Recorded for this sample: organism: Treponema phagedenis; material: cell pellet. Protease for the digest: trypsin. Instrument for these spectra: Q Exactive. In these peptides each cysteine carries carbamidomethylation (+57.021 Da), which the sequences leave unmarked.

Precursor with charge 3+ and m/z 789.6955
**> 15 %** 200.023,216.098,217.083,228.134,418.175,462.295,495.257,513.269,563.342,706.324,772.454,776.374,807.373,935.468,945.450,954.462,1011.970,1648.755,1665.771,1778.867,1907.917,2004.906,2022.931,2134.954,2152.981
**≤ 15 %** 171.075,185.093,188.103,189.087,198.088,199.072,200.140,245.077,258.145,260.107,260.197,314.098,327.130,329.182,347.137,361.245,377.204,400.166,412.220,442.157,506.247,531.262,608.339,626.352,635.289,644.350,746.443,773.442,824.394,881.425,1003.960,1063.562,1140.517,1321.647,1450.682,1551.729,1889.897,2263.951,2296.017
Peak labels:
a3: 188.103
int. SE-CO: 189.087
b3-H2O: 198.088
int. SE-H2O: 199.072
int. LN-CO: 200.140
b3: 216.098
int. SE: 217.083
int. LN: 228.134
int. ED: 245.077
y2-H2O: 258.145
b4-H2O: 327.130
int. LNT: 329.182
y3: 377.204
b5-H2O: 442.157
y4: 506.247
y5: 635.289
y6: 706.324
y13++: 776.374
y7: 807.373
y14-H2O++: 824.394
y15-NH3++: 881.425
y8: 935.468
y16-H2O++: 945.450
y16++: 954.462
y17++: 1011.970
y9: 1063.562
y11: 1321.647
y12: 1450.682
y13: 1551.729
y14-NH3: 1648.755
y14: 1665.771
y15: 1778.867
y16-H2O: 1889.897
y16: 1907.917
y17-H2O: 2004.906
y17: 2022.931
y18-NH3: 2134.954
y20: 2296.017
Proposed peptides:
- AGSEDELNTEEEKKTAEETEK (0.99)
Mods: none; Molecular formula: C95H155N25O45; Calculated mass: 2366.0609 Da; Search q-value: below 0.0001; From protein: Chaperone protein HtpG (htpG, A0AAE6M825); Residues: 499-519; Measured neutral mass: 2366.065 Da; Residues the ladder does not order: G2-S3, T19-K21